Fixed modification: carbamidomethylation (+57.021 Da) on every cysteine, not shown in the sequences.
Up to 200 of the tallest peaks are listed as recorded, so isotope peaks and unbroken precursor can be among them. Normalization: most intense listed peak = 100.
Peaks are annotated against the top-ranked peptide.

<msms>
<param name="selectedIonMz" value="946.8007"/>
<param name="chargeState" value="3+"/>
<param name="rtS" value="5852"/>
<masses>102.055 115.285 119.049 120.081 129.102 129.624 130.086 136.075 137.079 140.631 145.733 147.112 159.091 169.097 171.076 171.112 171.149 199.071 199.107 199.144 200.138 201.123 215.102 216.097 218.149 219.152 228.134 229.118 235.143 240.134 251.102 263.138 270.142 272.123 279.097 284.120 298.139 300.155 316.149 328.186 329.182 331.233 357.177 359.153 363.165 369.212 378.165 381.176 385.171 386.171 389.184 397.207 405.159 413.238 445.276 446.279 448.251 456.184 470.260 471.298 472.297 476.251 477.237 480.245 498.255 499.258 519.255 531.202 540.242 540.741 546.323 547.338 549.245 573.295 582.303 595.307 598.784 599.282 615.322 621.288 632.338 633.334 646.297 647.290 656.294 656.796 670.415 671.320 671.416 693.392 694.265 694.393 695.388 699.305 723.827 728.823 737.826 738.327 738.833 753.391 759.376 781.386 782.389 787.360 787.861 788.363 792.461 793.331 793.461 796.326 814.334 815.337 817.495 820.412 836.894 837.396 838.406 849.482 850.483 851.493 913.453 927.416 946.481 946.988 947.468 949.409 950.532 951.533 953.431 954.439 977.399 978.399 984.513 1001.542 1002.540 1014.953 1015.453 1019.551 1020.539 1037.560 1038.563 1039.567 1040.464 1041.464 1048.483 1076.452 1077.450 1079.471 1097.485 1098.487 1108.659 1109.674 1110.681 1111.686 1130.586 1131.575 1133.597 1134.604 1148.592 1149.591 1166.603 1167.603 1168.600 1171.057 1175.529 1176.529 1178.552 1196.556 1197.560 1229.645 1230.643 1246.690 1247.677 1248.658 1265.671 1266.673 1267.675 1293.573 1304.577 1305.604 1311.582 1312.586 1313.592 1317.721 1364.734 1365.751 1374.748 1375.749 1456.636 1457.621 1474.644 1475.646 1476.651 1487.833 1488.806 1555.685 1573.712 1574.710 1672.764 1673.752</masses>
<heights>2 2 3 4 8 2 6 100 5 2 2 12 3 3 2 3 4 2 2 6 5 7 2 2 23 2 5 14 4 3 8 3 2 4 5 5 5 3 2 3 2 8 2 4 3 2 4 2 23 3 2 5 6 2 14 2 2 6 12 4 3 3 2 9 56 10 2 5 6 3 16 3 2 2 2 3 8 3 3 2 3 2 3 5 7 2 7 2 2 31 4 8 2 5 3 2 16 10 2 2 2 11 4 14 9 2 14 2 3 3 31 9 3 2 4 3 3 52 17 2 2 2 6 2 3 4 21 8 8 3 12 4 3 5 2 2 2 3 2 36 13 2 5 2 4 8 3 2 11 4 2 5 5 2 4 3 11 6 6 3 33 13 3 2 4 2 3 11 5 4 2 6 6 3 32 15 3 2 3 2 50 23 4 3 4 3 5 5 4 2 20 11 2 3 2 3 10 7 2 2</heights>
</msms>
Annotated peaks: 102.06: immonium E; 120.08: immonium F; 129.10: y1-H2O; 130.09: y1-NH3; 136.08: immonium Y; 137.08: immonium Y iso1; 147.11: y1; 159.09: immonium W; 169.10: internal PA; 171.11: a2; 171.15: internal VV-CO; 199.11: b2; 199.14: internal VV; 200.14: y2-H2O; 201.12: y2-NH3; 215.10: internal VD; 216.10: internal TN; 218.15: y2; 219.15: y2 iso1; 228.13: internal NI; 229.12: internal DI; 235.14: internal YV-CO; 251.10: internal DY-CO; 263.14: internal YV; 270.14: b3; 272.12: internal GVD; 279.10: internal DY; 298.14: internal VES-H2O; 300.16: internal ADI; 316.15: internal VES; 328.19: internal VVE; 329.18: internal TNI; 331.23: y3; 357.18: a4; 359.15: internal DSGV; 363.17: internal FTN; 378.17: internal VDY; 385.17: b4; 386.17: b4 iso1; 397.21: internal PADI; 445.28: y4; 446.28: y4 iso1; 456.18: internal PWGD; 470.26: a5; 476.25: internal FTNI; 480.25: b5-H2O; 498.26: b5; 499.26: b5 iso1; 546.32: y5; 595.31: b6; 633.33: y12^2; 693.39: y6; 694.39: y6 iso1; 753.39: a7; 781.39: b7; 782.39: b7 iso1; 792.46: y7; 793.46: y7 iso1; 849.48: y8; 850.48: y8 iso1; 851.49: y8 iso2; 950.53: y9; 951.53: y9 iso1; 953.43: b9; 954.44: b9 iso1; 1019.55: y10-H2O; 1020.54: y10-NH3; 1037.56: y10; 1038.56: y10 iso1; 1039.57: y10 iso2; 1040.46: b10; 1041.46: b10 iso1; 1079.47: b11-H2O; 1097.49: b11; 1098.49: b11 iso1; 1148.59: y11-H2O; 1149.59: y11-H2O iso1; 1166.60: y11; 1167.60: y11 iso1; 1168.60: y11 iso2; 1171.06: y22^2; 1178.55: b12-H2O; 1196.56: b12; 1197.56: b12 iso1; 1265.67: y12; 1266.67: y12 iso1; 1267.68: y12 iso2; 1293.57: b13-H2O; 1311.58: b13; 1312.59: b13 iso1; 1313.59: b13 iso2; 1364.73: y13; 1456.64: b14-H2O; 1474.64: b14; 1475.65: b14 iso1; 1476.65: b14 iso2; 1573.71: b15; 1574.71: b15 iso1
Putative peptide: TPADIPWGDSGVDYVVESTGVFTNIAK, 98%
PTMs: none | Molecular formula: C128H192N30O43 | Theoretical neutral mass: 2837.3760 Da | From protein: Glyceraldehyde-3-phosphate dehydrogenase (Mp_6g02290, A0AAF6BMP3) | Location: 173-199 | Measured neutral mass: 2837.380 Da | Order taken from the database: T1-P2, G8-D9

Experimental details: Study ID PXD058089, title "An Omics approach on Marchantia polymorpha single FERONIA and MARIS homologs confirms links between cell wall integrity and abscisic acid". The biological material was derived from Marchantia polymorpha. Sample details: run type: fraction series; material: thallus with rhizoids; pooled conditions: Tak-1, Tak-2, Mpfer-1, Mpmri-1; extract: strong cation exchange fractionation; fraction: SCX fraction 8. Protein digestion was performed with trypsin. Instrument used: Q Exactive Plus. Fragmentation used: HCD.